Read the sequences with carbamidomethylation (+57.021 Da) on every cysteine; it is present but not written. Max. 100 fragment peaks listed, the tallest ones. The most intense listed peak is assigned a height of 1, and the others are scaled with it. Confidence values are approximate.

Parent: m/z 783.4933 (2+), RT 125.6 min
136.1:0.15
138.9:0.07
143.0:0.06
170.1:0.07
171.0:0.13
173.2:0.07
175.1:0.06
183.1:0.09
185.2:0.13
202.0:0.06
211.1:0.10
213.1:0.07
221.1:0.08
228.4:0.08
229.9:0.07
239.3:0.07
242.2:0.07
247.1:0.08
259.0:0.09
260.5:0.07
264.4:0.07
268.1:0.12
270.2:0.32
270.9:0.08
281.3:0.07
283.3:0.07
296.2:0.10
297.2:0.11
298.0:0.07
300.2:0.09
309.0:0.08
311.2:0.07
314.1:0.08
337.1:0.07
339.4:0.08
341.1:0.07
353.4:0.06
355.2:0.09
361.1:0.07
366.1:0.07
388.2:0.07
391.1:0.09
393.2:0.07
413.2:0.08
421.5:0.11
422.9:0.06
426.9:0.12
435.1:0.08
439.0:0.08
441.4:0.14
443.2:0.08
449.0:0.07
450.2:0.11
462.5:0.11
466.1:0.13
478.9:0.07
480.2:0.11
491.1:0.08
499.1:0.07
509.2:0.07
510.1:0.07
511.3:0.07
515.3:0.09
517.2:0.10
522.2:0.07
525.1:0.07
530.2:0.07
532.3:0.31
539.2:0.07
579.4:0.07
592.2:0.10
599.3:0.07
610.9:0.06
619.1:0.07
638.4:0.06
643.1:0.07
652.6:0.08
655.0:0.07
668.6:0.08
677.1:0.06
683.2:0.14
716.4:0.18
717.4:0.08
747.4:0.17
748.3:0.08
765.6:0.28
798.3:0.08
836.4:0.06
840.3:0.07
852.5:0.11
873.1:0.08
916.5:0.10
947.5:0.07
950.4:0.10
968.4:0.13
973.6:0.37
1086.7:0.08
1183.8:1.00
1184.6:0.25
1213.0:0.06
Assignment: VAVLPIGSIAIPLFR
Est. probability: 99%
Mods: none; Share of listed intensity explained: 32%; Bond coverage: 10 of 14; From protein: Trafficking protein particle complex II-specific subunit 120 homolog (LOC101266526, A0A3Q7HSF3); Protein positions: 15-29; Taxon: Solanum lycopersicum; Neutral mass: 1564.972 Da
Fragment annotation: 143.0 is a2 | 171.0 is b2 | 175.1 is y1 | 242.2 is a3 | 270.2 is b3 | 355.2 is a4 | 435.1 is y3 | 480.2 is b5 | 515.3 is y4-NH3 | 532.3 is y4 | 716.4 is y6 | 717.4 is y6+i | 916.5 is y8 | 973.6 is y9 | 1086.7 is y10 | 1183.8 is y11 | 1184.6 is y11+i

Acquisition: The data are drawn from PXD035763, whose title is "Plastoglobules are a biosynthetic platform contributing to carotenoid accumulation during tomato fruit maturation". The material is from Solanum lycopersicum. Recorded for this sample: strain: Micro-Tom; material: fruit plastoglobules. For digestion, trypsin was used. Source instrument: Orbitrap Exploris 480. The fragment scans are low resolution (about ±0.5 m/z).